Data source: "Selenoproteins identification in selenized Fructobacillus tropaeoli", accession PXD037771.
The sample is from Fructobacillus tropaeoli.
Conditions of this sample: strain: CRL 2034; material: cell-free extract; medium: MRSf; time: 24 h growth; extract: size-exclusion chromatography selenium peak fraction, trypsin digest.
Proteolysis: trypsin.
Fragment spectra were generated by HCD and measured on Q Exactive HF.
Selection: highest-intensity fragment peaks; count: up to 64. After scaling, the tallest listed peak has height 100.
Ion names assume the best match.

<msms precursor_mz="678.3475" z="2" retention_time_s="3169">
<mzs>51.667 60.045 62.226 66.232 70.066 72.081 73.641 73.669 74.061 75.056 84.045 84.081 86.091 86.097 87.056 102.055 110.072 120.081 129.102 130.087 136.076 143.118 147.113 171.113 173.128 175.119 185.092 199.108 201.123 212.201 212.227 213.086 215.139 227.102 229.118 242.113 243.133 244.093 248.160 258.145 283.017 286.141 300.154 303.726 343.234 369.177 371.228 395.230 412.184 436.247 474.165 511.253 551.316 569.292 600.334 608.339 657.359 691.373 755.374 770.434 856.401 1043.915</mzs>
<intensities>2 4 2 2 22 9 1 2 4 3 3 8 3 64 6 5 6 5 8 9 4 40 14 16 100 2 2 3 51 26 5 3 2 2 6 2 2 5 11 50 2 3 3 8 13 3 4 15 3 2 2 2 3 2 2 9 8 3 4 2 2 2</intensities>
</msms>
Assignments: 147.113 [y1], 248.160 [y2], 395.230 [y3], 551.316 [y5], 608.339 [y6], 755.374 [y7], 201.123 [b2], 258.145 [b3], 371.228 [b4], 129.102 [y1-H2O], 130.087 [y1-NH3], 691.373 [y7-CH4SO], 60.045 [a1], 173.128 [a2], 343.234 [a4], 143.118 [int(LG-CO)], 171.113 [int(LG)], 215.139 [int(IE-CO)], 243.133 [int(IE)], 300.154 [int(GIE)], 72.081 [imm. V], 74.061 [imm. T], 84.045 [imm. E-H2O], 84.081 [imm. K-NH3], 86.097 [imm. L/I], 102.055 [imm. E], 120.081 [imm. F]
Top candidate: SLGIETM[Oxidation]GGVFTK
Certainty: confident
Chemical formula: C59H98N14O20S
Calculated monoisotopic mass: 1354.6803 Da
Precursor mass error: +0.1 ppm
Explained intensity: 75%
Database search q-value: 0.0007
Protein: Chaperone protein DnaK (dnaK, A0ABN9YJH5)